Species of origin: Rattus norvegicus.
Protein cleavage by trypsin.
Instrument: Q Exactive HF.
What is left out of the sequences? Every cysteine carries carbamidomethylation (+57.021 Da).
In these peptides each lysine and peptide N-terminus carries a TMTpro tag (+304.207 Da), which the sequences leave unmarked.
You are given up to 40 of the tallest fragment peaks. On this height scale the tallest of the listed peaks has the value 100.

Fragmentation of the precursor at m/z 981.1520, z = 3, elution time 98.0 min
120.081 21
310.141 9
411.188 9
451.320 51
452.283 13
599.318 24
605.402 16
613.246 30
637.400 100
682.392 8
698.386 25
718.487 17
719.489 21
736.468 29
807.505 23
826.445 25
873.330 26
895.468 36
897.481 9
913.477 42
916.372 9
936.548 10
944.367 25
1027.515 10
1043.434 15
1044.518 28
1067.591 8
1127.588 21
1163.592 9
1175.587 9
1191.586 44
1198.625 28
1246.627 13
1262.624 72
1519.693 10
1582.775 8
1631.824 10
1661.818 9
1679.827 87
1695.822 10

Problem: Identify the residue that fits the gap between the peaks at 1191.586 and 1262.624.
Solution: The interval measures 71.038 and matches alanine (A), residue mass 71.037.

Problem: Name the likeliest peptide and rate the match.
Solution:
  FM(+15.99)VQSMFAPPDTSDMEAVWK	99%

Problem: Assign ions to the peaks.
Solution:
- 637.400: y(2)
- 1679.827: y(12)
- 1262.624: b(8)
- 451.320: y(1)
- 1191.586: b(7)
- 913.477: b(5)
- 895.468: b(5)-H2O
- 613.246: internal PPDTSD
- 736.468: y(3)
- 1198.625: b(8)-CH4SO
- 1044.518: b(6)
- 826.445: b(4)
- 698.386: b(3)
- 599.318: b(2)
- 807.505: y(4)
- 120.081: imm. F
- 1127.588: b(7)-CH4SO
- 452.283: b(1)
- 936.548: y(5)
- 411.188: internal PPDT
- 310.141: internal PPD
- 1163.592: a(7)
- 1661.818: y(12)-H2O
- 1067.591: y(6)
- 1582.775: y(11)

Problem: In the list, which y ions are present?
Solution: y1, y2, y3, y4, y5, y6, y11 and y12.

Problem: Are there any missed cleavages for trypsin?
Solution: Missed cleavages: none.

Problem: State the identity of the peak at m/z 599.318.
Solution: The peak at m/z 599.318 comes from b(2), that is, the first 2 residues (FM), charge 1+.

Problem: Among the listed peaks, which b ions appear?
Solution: b1, b2, b3, b4, b5, b6, b7 and b8.